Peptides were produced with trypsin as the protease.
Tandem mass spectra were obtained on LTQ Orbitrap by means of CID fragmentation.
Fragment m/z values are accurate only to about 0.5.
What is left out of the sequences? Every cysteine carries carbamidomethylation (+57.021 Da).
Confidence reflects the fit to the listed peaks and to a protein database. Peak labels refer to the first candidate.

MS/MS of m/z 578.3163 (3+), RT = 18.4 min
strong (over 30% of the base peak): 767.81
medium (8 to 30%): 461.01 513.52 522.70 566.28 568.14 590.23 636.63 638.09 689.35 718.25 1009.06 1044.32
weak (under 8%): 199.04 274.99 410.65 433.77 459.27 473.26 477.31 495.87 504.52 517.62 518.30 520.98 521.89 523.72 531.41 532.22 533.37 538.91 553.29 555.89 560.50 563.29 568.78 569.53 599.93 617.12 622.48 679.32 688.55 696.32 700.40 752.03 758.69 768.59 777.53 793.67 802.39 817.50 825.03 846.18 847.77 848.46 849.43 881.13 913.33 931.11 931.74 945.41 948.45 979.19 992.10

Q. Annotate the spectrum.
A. 461.01 -> y5, 590.23 -> y6 +E, 689.35 -> y7 +V, 802.39 -> y8 +I, 718.25 -> y14^2+, 767.81 -> y15^2+ +V, 817.50 -> y16^2+ +V, 199.04 -> b2 +VV, 522.70 -> b10^2+, 636.63 -> b12^2+ +VE

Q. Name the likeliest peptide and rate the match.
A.
1) VVVTKDSTTIVEGAGEK (0.99)

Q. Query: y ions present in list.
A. y5, y6, y7, y8, y14, y15 and y16.